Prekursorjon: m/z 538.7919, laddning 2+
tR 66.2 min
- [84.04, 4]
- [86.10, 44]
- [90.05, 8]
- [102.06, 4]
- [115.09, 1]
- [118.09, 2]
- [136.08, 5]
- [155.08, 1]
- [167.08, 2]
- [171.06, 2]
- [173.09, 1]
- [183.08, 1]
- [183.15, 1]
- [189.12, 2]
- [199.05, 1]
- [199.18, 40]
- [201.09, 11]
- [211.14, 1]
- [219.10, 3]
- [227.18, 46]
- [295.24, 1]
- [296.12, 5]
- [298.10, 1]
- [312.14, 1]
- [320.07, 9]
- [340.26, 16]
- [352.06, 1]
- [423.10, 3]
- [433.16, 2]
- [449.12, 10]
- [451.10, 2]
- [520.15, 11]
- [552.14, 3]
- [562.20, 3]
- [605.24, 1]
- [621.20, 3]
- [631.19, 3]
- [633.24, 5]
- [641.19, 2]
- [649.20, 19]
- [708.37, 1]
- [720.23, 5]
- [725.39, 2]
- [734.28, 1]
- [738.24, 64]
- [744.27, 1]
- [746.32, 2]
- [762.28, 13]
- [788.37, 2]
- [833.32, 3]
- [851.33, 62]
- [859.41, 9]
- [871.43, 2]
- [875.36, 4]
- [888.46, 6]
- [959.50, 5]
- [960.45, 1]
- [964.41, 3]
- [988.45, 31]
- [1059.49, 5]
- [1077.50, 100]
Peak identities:
Imm-L/I 86.10
b7 888.46
b8 959.50
Imm-Y 136.08
Imm-Q-NH3 84.04
b6 725.39
y1 118.09
b7-NH3 871.43
y2 189.12
b6-NH3 708.37
Best candidate: QLLNQQYAV
Assignment confidence: 85%
Other candidates: something unlisted 15%
Calculated monoisotopic mass: 1075.5662 Da
Intensity explained: 12%
Bonds covered: 3 of 8
Protein's organism: Homo sapiens
Measured neutral mass: 1075.569 Da
Order taken from the database: Q1-Q6

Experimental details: Derived from Homo sapiens. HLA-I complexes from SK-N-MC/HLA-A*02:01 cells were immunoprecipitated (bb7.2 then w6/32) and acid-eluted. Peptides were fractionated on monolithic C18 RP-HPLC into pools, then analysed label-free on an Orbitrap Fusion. Conditions of this sample: run type: fraction series; strain: SK-N-MC expressing HLA-A*02:01; material: cells; health: Ewing sarcoma; treatment: untreated; extract: HLA class I peptides (bb7.2 immunoprecipitation); fraction: 8. The peptides were analyzed without enzymatic digestion. Instrument used: Orbitrap Fusion.